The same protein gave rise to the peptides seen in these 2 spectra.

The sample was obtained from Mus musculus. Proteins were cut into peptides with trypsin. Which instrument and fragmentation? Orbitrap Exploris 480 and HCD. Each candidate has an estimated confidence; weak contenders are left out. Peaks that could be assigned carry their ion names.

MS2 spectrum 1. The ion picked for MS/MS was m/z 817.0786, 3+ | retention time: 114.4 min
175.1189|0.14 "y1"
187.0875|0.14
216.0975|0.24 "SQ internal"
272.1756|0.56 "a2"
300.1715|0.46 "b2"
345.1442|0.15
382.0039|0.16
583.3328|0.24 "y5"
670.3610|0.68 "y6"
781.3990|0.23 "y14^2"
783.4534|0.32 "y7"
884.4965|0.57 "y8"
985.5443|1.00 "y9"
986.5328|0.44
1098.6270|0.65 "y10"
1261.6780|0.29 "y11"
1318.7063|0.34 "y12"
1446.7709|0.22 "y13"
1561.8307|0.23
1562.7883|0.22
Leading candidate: LWSQEMLDQGYITTLSGHTLR (99%)

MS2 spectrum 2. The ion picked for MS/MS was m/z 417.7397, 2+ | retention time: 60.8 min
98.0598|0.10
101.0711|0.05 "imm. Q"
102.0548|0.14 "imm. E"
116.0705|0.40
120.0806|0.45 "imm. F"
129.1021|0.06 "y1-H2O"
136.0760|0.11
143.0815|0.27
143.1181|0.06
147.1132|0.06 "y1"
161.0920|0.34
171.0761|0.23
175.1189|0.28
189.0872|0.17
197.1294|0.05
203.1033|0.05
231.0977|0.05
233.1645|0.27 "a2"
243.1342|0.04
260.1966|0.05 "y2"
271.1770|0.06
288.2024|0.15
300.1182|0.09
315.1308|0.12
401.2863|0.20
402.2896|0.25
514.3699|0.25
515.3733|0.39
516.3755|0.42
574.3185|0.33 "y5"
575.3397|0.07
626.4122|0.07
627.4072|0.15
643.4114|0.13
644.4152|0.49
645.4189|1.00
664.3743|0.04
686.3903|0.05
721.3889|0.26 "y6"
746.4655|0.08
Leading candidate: LFGEQLK (95%)

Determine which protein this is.
Stabilin-1 (Stab1, Q8R4Y4).